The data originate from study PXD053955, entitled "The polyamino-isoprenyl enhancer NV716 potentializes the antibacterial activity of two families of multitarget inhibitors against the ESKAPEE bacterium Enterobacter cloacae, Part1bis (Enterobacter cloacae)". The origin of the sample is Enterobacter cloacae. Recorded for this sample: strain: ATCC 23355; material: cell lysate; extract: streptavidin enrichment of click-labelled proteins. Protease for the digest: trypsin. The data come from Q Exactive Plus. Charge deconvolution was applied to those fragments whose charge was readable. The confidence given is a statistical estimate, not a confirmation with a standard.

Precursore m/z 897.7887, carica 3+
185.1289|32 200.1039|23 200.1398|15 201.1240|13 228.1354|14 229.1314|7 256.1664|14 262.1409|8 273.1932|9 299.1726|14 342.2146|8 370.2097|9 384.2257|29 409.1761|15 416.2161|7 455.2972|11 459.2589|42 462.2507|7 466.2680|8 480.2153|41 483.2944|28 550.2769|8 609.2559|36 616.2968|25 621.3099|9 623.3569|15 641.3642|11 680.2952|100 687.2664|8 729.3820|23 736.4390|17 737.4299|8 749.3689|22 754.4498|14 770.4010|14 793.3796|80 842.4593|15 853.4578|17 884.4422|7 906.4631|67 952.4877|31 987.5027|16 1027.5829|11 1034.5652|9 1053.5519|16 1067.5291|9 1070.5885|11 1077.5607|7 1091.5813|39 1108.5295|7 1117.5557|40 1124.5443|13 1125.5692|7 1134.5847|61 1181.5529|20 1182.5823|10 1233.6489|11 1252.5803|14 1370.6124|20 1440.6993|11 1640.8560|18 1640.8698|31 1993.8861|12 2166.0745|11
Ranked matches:
1. AIAQVGTISANSDETVGK[+43.0058]LIAEAM[+15.9949]DK | 90%
Modified residues: carbamylation on K18 and oxidation on M24
Molecular formula: C112H191N31O43S
Share of listed intensity explained: 66%
Cleavages seen: 16 of 25
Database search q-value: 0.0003
Explained peaks:
m/z 185.1289: b2
m/z 200.1039: AQ internal
m/z 200.1398: QV-CO internal
m/z 201.1240: IS internal
m/z 228.1354: QV internal
m/z 229.1314: GK[+43.0058] internal
m/z 256.1664: b3
m/z 262.1409: y2
m/z 299.1726: AQV internal
m/z 342.2146: GK[+43.0058]L internal
m/z 384.2257: b4
m/z 409.1761: y3
m/z 416.2161: y4-CH4SO
m/z 455.2972: a5
m/z 466.2680: b5-NH3
m/z 480.2153: y4
m/z 483.2944: b5
m/z 609.2559: y5
m/z 616.2968: y6-CH4SO
m/z 623.3569: b7-H2O
m/z 641.3642: b7
m/z 680.2952: y6
m/z 729.3820: y7-CH4SO
m/z 736.4390: b8-H2O
m/z 754.4498: b8
m/z 793.3796: y7
m/z 842.4593: y8-CH4SO
m/z 884.4422: b18-H2O^2
m/z 906.4631: y8
m/z 1067.5291: y20-H2O^2
m/z 1070.5885: y10-CH4SO
m/z 1077.5607: y9
m/z 1117.5557: y10-NH3
m/z 1134.5847: y10
m/z 1233.6489: y11
m/z 1440.6993: b15-H2O